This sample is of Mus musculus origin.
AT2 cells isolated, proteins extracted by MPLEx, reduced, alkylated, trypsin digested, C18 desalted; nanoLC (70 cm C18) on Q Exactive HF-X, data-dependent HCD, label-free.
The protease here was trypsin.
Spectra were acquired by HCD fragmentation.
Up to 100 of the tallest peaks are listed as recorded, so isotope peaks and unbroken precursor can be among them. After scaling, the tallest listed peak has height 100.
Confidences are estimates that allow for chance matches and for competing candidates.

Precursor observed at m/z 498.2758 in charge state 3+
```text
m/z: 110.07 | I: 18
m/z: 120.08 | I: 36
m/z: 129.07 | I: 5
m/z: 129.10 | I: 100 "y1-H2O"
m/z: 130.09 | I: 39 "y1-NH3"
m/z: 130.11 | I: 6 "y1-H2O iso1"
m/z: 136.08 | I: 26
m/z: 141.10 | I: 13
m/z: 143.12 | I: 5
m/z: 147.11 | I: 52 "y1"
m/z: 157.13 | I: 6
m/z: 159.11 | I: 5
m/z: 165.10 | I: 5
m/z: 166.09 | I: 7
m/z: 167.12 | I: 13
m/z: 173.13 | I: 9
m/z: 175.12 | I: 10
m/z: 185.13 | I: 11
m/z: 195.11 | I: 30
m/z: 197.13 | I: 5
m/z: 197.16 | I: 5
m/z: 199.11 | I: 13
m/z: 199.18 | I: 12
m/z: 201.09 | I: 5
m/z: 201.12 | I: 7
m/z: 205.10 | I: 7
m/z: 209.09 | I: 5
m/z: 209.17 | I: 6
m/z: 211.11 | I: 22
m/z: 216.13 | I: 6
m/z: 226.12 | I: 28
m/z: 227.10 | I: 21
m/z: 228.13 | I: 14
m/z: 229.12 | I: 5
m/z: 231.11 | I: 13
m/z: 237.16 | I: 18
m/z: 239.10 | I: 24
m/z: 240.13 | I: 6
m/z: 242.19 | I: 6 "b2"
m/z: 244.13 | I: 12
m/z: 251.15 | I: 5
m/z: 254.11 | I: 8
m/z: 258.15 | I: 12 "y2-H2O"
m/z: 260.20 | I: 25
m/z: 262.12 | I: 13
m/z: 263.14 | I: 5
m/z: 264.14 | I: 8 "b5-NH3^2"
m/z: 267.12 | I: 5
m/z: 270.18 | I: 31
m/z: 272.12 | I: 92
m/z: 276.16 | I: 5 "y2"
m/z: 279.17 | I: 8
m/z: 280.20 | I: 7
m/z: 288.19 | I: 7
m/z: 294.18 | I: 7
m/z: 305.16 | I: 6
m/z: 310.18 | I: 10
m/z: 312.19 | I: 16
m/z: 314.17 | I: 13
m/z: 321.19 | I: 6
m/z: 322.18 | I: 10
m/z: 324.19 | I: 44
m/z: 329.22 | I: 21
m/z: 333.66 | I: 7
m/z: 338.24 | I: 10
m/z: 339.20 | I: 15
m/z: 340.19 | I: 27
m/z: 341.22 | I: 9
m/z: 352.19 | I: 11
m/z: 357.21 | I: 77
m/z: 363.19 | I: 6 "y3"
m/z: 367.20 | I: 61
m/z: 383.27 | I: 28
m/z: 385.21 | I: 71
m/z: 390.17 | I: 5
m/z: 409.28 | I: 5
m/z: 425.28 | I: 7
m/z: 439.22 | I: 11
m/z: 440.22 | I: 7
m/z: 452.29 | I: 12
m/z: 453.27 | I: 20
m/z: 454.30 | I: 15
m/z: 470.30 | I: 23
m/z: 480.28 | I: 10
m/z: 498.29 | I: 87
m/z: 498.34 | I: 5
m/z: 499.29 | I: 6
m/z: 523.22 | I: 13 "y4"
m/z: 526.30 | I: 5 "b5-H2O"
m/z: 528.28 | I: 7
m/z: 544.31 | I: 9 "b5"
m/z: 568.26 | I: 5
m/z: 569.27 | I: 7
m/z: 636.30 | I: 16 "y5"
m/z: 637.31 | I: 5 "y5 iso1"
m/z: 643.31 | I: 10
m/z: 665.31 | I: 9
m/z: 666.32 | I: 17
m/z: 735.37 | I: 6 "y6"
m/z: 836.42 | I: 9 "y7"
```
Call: KITNSLTVLC[Carbamidomethyl]SEK (prob. 0.90)
Molecular formula: C63H113N17O22S
Calculated monoisotopic mass: 1491.7967 Da
Precursor error: +5.9 ppm
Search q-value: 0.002
Precursor neutral mass: 1491.806 Da
Order not fixed by the main ion series: K1-I2, T3-S5